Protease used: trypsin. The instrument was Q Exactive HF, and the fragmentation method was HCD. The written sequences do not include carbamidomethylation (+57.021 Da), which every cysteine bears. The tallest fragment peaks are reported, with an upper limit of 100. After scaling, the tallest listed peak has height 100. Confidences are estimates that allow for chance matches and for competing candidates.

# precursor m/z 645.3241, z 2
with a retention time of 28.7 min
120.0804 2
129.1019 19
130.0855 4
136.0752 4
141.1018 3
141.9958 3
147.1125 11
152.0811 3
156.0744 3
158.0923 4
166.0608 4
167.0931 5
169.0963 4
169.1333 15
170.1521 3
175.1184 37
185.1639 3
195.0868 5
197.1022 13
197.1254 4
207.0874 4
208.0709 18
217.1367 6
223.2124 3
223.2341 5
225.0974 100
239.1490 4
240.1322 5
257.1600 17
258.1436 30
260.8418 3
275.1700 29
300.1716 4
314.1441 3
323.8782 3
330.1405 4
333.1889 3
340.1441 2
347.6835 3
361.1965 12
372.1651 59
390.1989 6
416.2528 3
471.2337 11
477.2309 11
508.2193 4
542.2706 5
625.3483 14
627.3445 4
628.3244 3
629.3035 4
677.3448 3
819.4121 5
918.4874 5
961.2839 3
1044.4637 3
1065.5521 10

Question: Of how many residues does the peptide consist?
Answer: 12 residues long.

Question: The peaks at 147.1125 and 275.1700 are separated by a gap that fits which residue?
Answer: A difference of 128.0575 is observed; it matches glutamine (Q), residue mass 128.0586.

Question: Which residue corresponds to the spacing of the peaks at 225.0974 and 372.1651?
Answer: The peaks are 147.0677 apart, matching phenylalanine (F) with residue mass 147.0684.

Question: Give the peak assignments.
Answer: y1 +K 147.11, y2 +Q 275.17, y3 +N[+0.9840] 390.20, y4 +S 477.23, y6 +SL 677.34, y8 +AA 819.41, y9 +V 918.49, y10 +F 1065.55, b2 +SH 225.10, b3 +F 372.17, b4 +V 471.23, b5 +A 542.27, y1-H2O 129.10, y1-NH3 130.09, y2-H2O 257.16, y2-NH3 258.14, b2-H2O 207.09, a2 197.10, Imm-F 120.08

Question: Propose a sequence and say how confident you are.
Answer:
  SHFVAASLSN[+0.9840]QK	almost certain

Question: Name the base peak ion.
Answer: You are looking at b2 at m/z 225.0974, which corresponds to the first 2 residues (SH), charge 1+.

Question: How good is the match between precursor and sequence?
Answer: Calculation gives m/z 645.3279, hence an error of -5.8 ppm.

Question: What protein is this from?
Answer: ATP-dependent RNA helicase DDX42 (Ddx42, Q810A7), residues 710 to 721.

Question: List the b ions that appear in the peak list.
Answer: b2, b3, b4 and b5.